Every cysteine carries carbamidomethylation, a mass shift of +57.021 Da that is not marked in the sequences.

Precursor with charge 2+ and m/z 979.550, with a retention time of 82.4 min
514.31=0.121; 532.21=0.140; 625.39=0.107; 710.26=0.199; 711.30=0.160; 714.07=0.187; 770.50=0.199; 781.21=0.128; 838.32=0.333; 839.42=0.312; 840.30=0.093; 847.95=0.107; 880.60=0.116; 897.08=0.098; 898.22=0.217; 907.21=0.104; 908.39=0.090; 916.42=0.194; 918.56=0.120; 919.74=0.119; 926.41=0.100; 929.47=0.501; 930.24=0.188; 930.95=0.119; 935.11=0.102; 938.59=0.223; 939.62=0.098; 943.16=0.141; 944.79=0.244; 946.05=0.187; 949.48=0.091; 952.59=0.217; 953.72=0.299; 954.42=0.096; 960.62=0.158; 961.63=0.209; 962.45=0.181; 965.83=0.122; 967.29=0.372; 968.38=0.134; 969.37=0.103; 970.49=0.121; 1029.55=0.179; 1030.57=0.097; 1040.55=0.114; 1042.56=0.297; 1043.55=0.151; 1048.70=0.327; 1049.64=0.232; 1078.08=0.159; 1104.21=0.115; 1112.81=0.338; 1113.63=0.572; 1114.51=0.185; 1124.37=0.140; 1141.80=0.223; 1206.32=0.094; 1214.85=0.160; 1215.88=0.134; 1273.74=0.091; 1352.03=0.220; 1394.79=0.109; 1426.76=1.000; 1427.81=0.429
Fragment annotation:
y9	929.47
y10 +L	1042.56
y14	1426.76
y14++	714.07
y15++ +L	770.50
b5	532.21
b9	916.42
b10 +L	1029.55
b5-H2O	514.31
precursor-H2O++	970.49
b10 isotope	1030.57
y10 isotope	1043.55
y14 isotope	1427.81
Putative IDs:
* SFALLPTSVLPTADASVLR, probability 0.90
Elemental formula: C89H148N22O27; Monoisotopic mass: 1957.0884 Da; Matched intensity: 29%; Bonds covered: 4 of 18; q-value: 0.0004; Precursor neutral mass: 1957.085 Da; Residues whose order the peaks leave open: S1-L4, P6-V9, P11-R19

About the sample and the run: Peptides were generated by digestion with trypsin. Peptides were fragmented with CID. The fragment scans are low resolution (about ±0.5 m/z).